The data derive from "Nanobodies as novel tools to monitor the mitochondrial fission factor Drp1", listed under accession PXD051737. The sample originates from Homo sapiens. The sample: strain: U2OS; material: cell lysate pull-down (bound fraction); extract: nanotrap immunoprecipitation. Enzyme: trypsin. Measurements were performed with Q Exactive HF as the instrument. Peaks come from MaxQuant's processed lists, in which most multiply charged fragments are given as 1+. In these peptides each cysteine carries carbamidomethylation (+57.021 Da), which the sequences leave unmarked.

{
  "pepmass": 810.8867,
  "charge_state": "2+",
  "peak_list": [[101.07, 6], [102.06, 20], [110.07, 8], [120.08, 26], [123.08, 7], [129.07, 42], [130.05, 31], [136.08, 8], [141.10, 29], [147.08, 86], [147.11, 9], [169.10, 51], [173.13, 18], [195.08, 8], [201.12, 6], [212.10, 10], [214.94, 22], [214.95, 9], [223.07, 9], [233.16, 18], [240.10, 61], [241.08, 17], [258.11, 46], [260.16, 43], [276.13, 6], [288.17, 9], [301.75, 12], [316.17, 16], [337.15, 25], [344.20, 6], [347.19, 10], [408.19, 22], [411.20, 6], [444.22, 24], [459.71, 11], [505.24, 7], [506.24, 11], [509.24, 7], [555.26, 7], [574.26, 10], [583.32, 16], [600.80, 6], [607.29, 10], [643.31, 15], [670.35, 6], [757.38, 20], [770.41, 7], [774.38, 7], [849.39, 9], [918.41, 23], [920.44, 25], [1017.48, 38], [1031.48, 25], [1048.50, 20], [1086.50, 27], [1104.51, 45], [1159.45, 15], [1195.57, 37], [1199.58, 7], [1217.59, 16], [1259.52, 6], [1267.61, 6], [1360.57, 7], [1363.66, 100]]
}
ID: EQPAFQYSSHVSLQ, probability 0.99
Modified residues: none
Theoretical neutral mass: 1619.7580 Da
Precursor error: +0.5 ppm
Explained intensity: 69%
Backbone bonds with an ion: 10 of 13
Protein match: Polymerase delta-interacting protein 2 (POLDIP2, Q9Y2S7)
Taxon: Homo sapiens
Residues whose order the peaks leave open: E1-Q2, P3-A4, H10-V11
Assigned peaks:
- Imm-Q, 101.07
- a1, 102.06
- Imm-H, 110.07
- Imm-F, 120.08
- y1-H2O, 129.07
- y1-NH3, 130.05
- Imm-Y, 136.08
- PA-CO internal, 141.10
- y1, 147.08
- PA internal, 169.10
- SL-CO internal, 173.13
- SL internal, 201.12
- b2-H2O, 240.10
- b2-NH3, 241.08
- b2, 258.11
- y2, 260.16
- FQ internal, 276.13
- PAF internal, 316.17
- b3-H2O, 337.15
- y3, 347.19
- b4-H2O, 408.19
- SSHV internal, 411.20
- QPAF internal, 444.22
- b5-H2O, 555.26
- y5, 583.32
- PAFQY internal, 607.29
- y6, 670.35
- y7, 757.38
- y8, 920.44
- y9-NH3, 1031.48
- y9, 1048.50
- y10, 1195.57
- y12, 1363.66